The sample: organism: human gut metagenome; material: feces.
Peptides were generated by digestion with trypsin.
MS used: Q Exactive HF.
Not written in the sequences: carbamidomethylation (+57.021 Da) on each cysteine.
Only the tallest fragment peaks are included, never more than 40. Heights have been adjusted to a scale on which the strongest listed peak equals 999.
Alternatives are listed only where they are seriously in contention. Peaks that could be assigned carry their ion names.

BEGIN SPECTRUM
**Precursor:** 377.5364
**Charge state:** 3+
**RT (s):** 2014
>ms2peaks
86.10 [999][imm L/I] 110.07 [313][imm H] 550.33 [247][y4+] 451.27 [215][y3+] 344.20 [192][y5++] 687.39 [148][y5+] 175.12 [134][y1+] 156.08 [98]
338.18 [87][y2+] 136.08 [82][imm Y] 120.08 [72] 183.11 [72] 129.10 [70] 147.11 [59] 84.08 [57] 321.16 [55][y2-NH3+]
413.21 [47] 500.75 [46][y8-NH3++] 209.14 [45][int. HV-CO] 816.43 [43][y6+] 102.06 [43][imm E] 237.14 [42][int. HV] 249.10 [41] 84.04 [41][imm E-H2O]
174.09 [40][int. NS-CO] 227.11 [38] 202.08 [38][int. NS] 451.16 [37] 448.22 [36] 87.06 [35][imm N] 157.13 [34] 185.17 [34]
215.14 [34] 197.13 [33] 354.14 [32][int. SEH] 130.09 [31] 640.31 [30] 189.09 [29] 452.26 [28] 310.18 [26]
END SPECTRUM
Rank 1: INSEHVIYR
Match confidence: secure
Modifications: none | Calculated monoisotopic mass: 1129.5880 Da | Error: -0.6 ppm | Matched intensity: 76% | Bonds covered: 6 of 8 | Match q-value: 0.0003 | Measured neutral mass: 1129.587 Da